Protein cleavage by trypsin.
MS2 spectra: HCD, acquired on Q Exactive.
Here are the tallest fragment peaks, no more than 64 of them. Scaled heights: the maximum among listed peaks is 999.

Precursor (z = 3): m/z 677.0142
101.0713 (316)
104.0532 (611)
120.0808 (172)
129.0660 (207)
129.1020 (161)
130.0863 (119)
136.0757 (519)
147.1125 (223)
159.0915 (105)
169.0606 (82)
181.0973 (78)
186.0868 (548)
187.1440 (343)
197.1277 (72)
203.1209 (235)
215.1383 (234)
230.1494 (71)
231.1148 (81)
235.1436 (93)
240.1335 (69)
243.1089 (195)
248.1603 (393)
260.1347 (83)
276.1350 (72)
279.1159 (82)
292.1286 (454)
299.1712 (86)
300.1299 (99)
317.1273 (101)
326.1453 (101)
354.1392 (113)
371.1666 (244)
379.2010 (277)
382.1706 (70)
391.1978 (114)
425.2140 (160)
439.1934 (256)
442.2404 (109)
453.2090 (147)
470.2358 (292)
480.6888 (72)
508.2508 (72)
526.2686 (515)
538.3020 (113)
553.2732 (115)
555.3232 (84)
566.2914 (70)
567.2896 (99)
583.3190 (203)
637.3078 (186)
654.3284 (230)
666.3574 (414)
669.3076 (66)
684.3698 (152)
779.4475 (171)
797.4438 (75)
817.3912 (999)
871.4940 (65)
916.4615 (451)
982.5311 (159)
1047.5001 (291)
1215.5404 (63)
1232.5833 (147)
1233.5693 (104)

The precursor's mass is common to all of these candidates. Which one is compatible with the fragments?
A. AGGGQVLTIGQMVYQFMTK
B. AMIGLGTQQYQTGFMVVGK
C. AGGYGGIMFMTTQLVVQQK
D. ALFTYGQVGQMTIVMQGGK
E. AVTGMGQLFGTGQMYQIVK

Chosen: A (AGGGQVLTIGQMVYQFMTK). The b and y ion matches total 18 for A, 1 for B, 3 for C, 1 for D and 1 for E.

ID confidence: secure, 99%
Peak annotations: 101.0713 is a2; 104.0532 is M immonium; 120.0808 is F immonium; 129.0660 is b2; 129.1020 is y1-H2O; 130.0863 is y1-NH3; 136.0757 is Y immonium; 147.1125 is y1; 181.0973 is y3-H2O²⁺; 186.0868 is b3; 187.1440 is int. LT-CO; 197.1277 is int. LT-H2O; 203.1209 is int. MV-CO; 215.1383 is int. LT; 230.1494 is y2-H2O; 231.1148 is int. MV; 243.1089 is b4; 248.1603 is y2; 276.1350 is int. QF; 279.1159 is int. FM; 292.1286 is int. YQ; 299.1712 is int. IGQ; 300.1299 is int. GGGQ; 317.1273 is int. GQM; 354.1392 is b5-NH3; 371.1666 is b5; 379.2010 is y3; 391.1978 is int. VYQ; 442.2404 is a6; 453.2090 is b6-NH3; 470.2358 is b6; 526.2686 is y4; 555.3232 is a7; 566.2914 is b7-NH3; 583.3190 is b7; 637.3078 is y5-NH3; 654.3284 is y5; 666.3574 is b8-H2O; 684.3698 is b8; 779.4475 is b9-H2O; 797.4438 is b9; 817.3912 is y6; 916.4615 is y7; 982.5311 is b11; 1047.5001 is y8; 1232.5833 is y10